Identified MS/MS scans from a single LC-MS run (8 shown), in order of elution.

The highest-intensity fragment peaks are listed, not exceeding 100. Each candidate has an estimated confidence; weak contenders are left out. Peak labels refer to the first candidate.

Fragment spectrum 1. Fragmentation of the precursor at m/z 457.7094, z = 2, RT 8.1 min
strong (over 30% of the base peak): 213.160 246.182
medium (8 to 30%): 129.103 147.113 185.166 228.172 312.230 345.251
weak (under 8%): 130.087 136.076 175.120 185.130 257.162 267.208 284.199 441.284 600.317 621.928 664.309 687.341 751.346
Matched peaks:
- 175.120: y1 +R
- 664.309: y5
- 751.346: y6 +S
- 257.162: y2-NH3
- 687.341: y6-CH4SO
- 136.076: imm. Y
Rank 1: YSDQM[+15.9949]VR (probable, 90%)
PTMs: oxidation on M5

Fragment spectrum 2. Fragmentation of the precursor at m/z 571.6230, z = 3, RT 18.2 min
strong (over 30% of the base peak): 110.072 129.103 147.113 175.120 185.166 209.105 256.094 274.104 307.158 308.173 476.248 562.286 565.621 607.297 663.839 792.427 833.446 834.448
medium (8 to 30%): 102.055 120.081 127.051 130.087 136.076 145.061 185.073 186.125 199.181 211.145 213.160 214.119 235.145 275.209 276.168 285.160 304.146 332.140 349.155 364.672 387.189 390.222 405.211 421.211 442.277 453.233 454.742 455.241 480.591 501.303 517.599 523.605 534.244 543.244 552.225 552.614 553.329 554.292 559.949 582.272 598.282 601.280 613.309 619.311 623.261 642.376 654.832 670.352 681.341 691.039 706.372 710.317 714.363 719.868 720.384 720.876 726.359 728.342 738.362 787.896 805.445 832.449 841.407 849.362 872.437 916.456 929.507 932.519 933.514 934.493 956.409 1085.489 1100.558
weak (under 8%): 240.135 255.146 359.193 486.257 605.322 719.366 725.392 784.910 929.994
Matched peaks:
- 175.120: y1 +R
- 276.168: y2 +T
- 405.211: y3 +E
- 476.248: y4 +A
- 613.309: y5 +H
- 307.158: y5 2+
- 728.342: y6 +D
- 364.672: y6 2+
- 421.211: y7 2+ +L
- 1085.489: y9 +ED
- 543.244: y9 2+
- 607.297: y10 2+ +K
- 663.839: y11 2+ +I
- 720.384: y12 2+ +L
- 480.591: y12 3+
- 784.910: y13 2+ +E
- 523.605: y13 3+
- 552.614: y14 3+ +S
- 145.061: b2 +GS
- 274.104: b3 +E
- 387.189: b4 +L
- 872.437: b8
- 1100.558: b10 +LD
- 619.311: b11 2+ +H
- 654.832: b12 2+ +A
- 710.317: y6-H2O
- 534.244: y9-H2O 2+
- 127.051: b2-H2O
- 256.094: b3-H2O
- 359.193: a4
- 565.621: parent-H2O 3+
- 486.257: int. IKED
- 102.055: imm. E
- 110.072: imm. H
Rank 1: GSELIKEDLDHAETR (confident, 99%)
PTMs: none

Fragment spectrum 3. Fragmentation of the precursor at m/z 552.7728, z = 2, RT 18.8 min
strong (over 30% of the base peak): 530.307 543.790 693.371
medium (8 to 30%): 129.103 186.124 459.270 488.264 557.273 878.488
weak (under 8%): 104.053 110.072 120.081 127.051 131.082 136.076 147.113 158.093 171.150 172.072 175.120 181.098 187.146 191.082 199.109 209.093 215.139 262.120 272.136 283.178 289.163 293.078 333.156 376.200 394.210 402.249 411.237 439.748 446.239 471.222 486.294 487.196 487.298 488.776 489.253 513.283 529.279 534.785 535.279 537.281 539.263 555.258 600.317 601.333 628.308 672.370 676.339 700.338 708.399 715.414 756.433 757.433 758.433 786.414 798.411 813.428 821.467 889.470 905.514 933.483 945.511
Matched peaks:
- 175.120: y1 +R
- 601.333: y5
- 672.370: y6 +A
- 786.414: y7 +N
- 933.483: y8 +F
- 172.072: b2 +GN
- 158.093: y1-NH3
- 471.222: y4-NH3
- 487.196: b5-NH3
- 120.081: imm. F
Rank 1: GNFNALPSER (probable, 90%)
PTMs: none

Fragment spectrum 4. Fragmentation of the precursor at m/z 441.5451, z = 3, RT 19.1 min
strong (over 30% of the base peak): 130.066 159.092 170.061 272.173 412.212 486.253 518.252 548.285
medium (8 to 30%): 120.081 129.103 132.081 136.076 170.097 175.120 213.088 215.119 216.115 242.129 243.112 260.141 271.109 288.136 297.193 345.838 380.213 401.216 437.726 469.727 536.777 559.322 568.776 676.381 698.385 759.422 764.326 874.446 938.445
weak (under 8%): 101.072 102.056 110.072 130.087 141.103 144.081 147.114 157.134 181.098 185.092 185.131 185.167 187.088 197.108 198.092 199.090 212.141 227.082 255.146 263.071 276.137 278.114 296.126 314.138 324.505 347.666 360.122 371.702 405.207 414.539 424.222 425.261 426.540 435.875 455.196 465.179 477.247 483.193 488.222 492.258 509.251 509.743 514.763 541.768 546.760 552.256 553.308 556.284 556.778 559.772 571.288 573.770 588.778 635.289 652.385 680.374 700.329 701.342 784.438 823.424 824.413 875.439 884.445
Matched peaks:
- 175.120: y1 +R
- 272.173: y2 +P
- 401.216: y3 +E
- 548.285: y4 +F
- 676.381: y5 +K
- 823.424: y6 +M[+15.9949]
- 412.212: y6 2+
- 938.445: y7 +D
- 469.727: y7 2+
- 518.252: y8 2+ +P
- 345.838: y8 3+
- 568.776: y9 2+ +T
- 288.136: b2 +WT
- 255.146: y2-NH3
- 759.422: y6-CH4SO
- 380.213: y6-CH4SO 2+
- 874.446: y7-CH4SO
- 437.726: y7-CH4SO 2+
- 486.253: y8-CH4SO 2+
- 509.251: y8-H2O 2+
- 509.743: y8-NH3 2+
- 536.777: y9-CH4SO 2+
- 559.772: y9-H2O 2+
- 260.141: a2
- 435.875: parent-NH3 3+
- 185.092: int. PD-CO
- 213.088: int. PD
- 263.071: int. DM[+15.9949]
- 276.137: int. M[+15.9949]K
- 296.126: int. TPD-H2O
- 314.138: int. TPD
- 360.122: int. PDM[+15.9949]
- 488.222: int. PDM[+15.9949]K
- 635.289: int. PDM[+15.9949]KF
- 102.056: imm. E
- 120.081: imm. F
- 159.092: imm. W
Rank 1: WTPDM[+15.9949]KFEPR (confident, 99%)
PTMs: oxidation on M5

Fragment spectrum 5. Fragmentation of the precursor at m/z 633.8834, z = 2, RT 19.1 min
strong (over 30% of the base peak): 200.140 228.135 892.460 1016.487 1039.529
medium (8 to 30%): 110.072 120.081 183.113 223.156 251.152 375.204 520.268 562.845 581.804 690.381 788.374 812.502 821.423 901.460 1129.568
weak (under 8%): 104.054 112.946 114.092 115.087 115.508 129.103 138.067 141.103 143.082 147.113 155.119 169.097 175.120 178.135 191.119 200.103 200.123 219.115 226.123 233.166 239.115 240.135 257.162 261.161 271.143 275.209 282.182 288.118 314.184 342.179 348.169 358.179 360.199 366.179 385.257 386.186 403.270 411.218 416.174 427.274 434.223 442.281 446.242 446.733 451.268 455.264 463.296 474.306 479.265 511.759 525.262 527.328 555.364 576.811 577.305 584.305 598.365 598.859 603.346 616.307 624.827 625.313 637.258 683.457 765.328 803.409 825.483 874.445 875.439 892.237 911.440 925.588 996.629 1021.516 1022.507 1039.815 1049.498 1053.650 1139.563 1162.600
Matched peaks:
- 175.120: y1 +R
- 442.281: y4 +PVA
- 555.364: y5 +L
- 683.457: y6 +K
- 812.502: y7 +E
- 925.588: y8 +L
- 463.296: y8 2+
- 996.629: y9 +A
- 1053.650: y10 +G
- 527.328: y10 2+
- 562.845: y11 2+ +A
- 598.365: y12 2+ +A
- 143.082: b2 +AA
- 271.143: b4 +AG
- 342.179: b5 +A
- 455.264: b6 +L
- 584.305: b7 +E
- 825.483: b9 +KL
- 115.087: a2
- 314.184: a5
Rank 1: AAAGALEKLPVAR (probable, 90%)
PTMs: none
Probably mixed in: NIFAMSEAQKK (2+), giving y1 147.113, b2 228.135, y2 275.209, b3 375.204, y3 403.270, b4 446.242, y4 474.306, y5 603.346, y6 690.381, y7 821.423, y8 892.460, y9 1039.529

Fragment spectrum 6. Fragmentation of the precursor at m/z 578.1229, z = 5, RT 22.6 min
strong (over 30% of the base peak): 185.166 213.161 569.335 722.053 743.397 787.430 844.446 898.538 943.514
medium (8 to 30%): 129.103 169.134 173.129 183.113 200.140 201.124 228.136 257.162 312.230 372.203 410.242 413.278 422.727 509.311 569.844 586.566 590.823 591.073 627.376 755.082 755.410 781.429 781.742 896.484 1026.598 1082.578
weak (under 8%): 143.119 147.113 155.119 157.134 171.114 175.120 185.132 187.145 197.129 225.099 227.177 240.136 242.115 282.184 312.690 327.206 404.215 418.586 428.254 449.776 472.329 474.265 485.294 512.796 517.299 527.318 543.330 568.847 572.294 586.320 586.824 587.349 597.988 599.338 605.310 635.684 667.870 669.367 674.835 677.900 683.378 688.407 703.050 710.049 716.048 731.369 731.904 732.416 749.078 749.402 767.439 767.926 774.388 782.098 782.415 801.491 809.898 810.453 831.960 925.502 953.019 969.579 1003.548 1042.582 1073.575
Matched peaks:
- 147.113: y1 +K
- 810.453: y6
- 474.265: y7 2+ +H
- 599.338: y9 2+ +HL
- 667.870: y10 2+ +H
- 767.439: y12 2+ +AK
- 831.960: y13 2+ +E
- 896.484: y14 2+ +E
- 597.988: y14 3+
- 953.019: y15 2+ +L
- 635.684: y15 3+
- 1003.548: y16 2+ +T
- 669.367: y16 3+
- 703.050: y17 3+ +T
- 1082.578: y18 2+ +G
- 722.053: y18 3+
- 755.082: y19 3+ +V
- 787.430: y20 3+ +P
- 228.136: b2 +NL
- 327.206: b3 +V
- 428.254: b4 +T
- 527.318: b5 +V
- 781.429: b21 3+
- 129.103: y1-H2O
- 590.823: y9-NH3 2+
- 1073.575: y18-H2O 2+
- 410.242: b4-H2O
- 509.311: b5-H2O
- 767.926: b15-H2O 2+
- 200.140: a2
- 413.278: int. LVTV
- 569.335: int. PVGTTL
- 755.410: y19 3+ iso1
Rank 1: NLVTVPVGTTLEEAKHHLHQHRIEK (confident, 99%)
PTMs: none
Probably mixed in: KGAPLTDLALR (2+), giving y1 175.120, b3 257.162, y4 472.329, b7 683.378, y6 688.407, y7 801.491, y8 898.538, y9 969.579, y10 1026.598

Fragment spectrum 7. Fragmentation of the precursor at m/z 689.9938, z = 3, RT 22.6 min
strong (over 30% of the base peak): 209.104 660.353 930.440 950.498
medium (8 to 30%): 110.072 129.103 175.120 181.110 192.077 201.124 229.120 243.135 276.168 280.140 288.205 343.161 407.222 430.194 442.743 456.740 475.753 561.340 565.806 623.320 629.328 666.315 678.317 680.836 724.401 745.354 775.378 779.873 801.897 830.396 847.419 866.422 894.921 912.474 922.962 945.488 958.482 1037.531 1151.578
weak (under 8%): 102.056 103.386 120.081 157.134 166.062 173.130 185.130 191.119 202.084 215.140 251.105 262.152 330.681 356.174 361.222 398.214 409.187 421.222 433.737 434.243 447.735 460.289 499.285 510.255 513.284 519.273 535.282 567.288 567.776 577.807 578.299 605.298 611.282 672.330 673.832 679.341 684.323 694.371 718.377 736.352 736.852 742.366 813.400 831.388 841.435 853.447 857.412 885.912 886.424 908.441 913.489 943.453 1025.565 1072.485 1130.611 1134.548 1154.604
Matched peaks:
- 175.120: y1 +R
- 276.168: y2 +T
- 605.298: y5 +EAE
- 718.377: y6 +L
- 847.419: y7 +E
- 673.832: y11 2+
- 779.873: y13 2+ +PD
- 830.396: y14 2+ +T
- 894.921: y15 2+ +E
- 930.440: y16 2+ +A
- 666.315: y17 3+ +H
- 209.104: b2 +AH
- 280.140: b3 +A
- 409.187: b4 +E
- 611.282: b11 2+
- 885.912: y15-H2O 2+
- 181.110: a2
- 684.323: parent-NH3 3+
- 102.056: imm. E
- 110.072: imm. H
Rank 1: AHAETPDRDLDELEAETR (confident, 99%)
PTMs: none
Probably mixed in: DLNSPEYTVVSR (2+), giving b2 229.120, y2 262.152, b3 343.161, y3 361.222, b4 430.194, y4 460.289, y5 561.340, y6 724.401, y7 853.447, y8 950.498, y9 1037.531, y10 1151.578

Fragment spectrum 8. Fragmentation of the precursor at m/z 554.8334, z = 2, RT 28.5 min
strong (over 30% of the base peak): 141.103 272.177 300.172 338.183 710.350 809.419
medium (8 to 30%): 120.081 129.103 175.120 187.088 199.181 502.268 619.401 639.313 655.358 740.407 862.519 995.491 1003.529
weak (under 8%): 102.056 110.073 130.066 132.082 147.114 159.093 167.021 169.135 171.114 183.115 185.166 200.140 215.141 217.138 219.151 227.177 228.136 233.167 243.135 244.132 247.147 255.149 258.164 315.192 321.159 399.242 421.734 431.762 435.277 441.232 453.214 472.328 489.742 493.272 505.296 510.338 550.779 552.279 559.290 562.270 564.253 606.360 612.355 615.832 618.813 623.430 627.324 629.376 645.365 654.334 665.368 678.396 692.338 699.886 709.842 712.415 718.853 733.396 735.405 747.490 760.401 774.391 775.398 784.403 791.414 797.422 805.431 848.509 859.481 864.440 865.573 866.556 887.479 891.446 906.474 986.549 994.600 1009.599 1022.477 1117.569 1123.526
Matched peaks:
- 175.120: y1 +R
- 472.328: y4 +LAI
- 619.401: y5 +F
- 747.490: y6 +K
- 862.519: y7 +D
- 431.762: y7 2+
- 1009.599: y8 +F
- 505.296: y8 2+
- 247.147: b2 +VF
- 733.396: b6-NH3
- 219.151: a2
- 120.081: imm. F
Rank 1: VFDKFLAIR (probable, 90%)
PTMs: none
Probably mixed in: IGRIDGQFVINPTIKEMER (4+), giving b2 171.114, y5 692.338, b7 740.407, y6 805.431, b8 887.479, y7 906.474, b9 986.549, y8 1003.529, y9 1117.569

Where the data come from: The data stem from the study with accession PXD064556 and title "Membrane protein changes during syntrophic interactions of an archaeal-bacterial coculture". Organisms in this study: Nitratidesulfovibrio vulgaris str. Hildenborough and Methanococcus maripaludis S2. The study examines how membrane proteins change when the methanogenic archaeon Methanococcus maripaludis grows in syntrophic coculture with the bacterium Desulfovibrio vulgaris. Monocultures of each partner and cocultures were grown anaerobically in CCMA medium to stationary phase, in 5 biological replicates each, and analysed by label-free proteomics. Conditions of this sample: material: whole cells; medium: CCMA medium, anaerobic, 37 °C; time: stationary phase. The digesting enzyme was trypsin. Spectra were recorded on Orbitrap Exploris 480 using HCD fragmentation.